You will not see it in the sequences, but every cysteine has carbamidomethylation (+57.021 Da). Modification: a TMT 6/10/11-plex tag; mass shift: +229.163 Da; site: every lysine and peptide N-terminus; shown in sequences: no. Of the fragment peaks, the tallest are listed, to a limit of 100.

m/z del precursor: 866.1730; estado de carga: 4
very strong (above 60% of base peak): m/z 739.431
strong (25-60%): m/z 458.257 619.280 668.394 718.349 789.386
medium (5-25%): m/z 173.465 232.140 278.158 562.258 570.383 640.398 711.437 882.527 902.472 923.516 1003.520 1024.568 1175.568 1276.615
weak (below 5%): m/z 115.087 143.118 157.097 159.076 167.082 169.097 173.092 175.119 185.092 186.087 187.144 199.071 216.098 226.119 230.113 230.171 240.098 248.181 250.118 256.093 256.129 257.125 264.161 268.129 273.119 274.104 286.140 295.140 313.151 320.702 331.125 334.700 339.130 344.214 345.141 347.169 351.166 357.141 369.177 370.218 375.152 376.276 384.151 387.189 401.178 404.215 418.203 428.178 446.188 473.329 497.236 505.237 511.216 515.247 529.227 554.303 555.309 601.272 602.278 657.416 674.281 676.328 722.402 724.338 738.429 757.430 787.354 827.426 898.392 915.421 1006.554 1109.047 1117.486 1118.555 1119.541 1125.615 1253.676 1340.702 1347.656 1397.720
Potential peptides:
* NNPLAPSTTQSGQQSDGTTATGDTIAVGGSADGR | 0.99
Mods: only the fixed ones; Elemental formula: C136[13C]4H230N43[15N]O58; Monoisotopic mass: 3460.6505 Da; Precursor mass error: +3.6 ppm; Source protein: Transcription initiation factor TFIID subunit-like protein (CTHT_0068280, G0SH10); Protein's organism: Chaetomium thermophilum; Neutral mass: 3460.663 Da; Order not shown by the fragments: P6-S7, Q13-T19
Ions assigned: 157.097 = int(VG), 159.076 = int(GT), 167.082 = int(PS-H2O), 169.097 = int(AP), 173.092 = int(TA), 175.119 = y1, 185.092 = int(PS), 186.087 = int(GQ), 216.098 = int(QS), 230.113 = int(TQ), 230.171 = tag ion, 232.140 = y2, 256.093 = int(DGT-H2O), 256.129 = int(APS), 257.125 = int(QQ), 268.129 = int(PST-H2O), 273.119 = y6-NH3++, 274.104 = int(DGT), 286.140 = int(PST), 331.125 = int(QSD), 344.214 = b1, 345.141 = int(ATGD), 347.169 = y3, 351.166 = y8-NH3++, 375.152 = int(DGTT), 387.189 = int(PSTT), 401.178 = y4-NH3, 418.203 = y4, 458.257 = b2, 505.237 = y5, 515.247 = int(PSTTQ), 555.309 = b3, 562.258 = y6, 601.272 = y7-H2O, 602.278 = int(PSTTQS), 619.280 = y7, 640.398 = a4, 668.394 = b4, 711.437 = a5, 718.349 = y8, 722.402 = b5-NH3, 739.431 = b5, 789.386 = y9, 902.472 = y10, 923.516 = b7, 1003.520 = y11, 1006.554 = b8-H2O, 1024.568 = b8, 1118.555 = y12, 1125.615 = b9, 1175.568 = y13, 1253.676 = b10, 1276.615 = y14, 1340.702 = b11, 1347.656 = y15, 1397.720 = b12

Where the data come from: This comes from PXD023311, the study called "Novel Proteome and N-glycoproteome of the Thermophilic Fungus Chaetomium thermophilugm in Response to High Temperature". Species sampled: Thermochaetoides thermophila. Protease for the digest: trypsin. The peptide ions were fragmented by HCD; the mass spectrometer was Q Exactive Plus.